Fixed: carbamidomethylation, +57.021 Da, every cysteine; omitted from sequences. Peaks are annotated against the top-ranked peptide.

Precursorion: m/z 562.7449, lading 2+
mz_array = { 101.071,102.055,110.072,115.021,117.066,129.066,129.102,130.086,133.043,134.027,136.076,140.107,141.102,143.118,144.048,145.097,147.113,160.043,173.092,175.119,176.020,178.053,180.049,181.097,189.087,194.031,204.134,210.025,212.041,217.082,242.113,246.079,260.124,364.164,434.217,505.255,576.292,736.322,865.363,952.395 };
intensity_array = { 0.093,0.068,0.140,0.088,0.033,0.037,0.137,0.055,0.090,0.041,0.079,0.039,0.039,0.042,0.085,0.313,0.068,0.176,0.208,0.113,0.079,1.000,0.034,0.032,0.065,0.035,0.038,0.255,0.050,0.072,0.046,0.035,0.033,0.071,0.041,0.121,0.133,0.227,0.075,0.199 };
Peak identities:
175.119,y1
434.217,y3
505.255,y4
576.292,y5
736.322,y6
865.363,y7
952.395,y8
173.092,b2
260.124,b3
242.113,b3-H2O
145.097,a2
102.055,imm. E
133.043,imm. C(cam)
Leading candidate: TASECAACVR 0.99
PTMs: only the fixed ones | Formula: C42H73N15O17S2 | Precursor error: +0.2 ppm | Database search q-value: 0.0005 | Measured neutral mass: 1123.475 Da

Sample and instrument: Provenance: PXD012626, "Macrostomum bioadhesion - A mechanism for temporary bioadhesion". The sample was obtained from Macrostomum lignano. Sample details: strain: DV1; material: adhesive footprints. Proteolytic enzyme: trypsin. Instrument used: Q Exactive. Fragmentation used: HCD.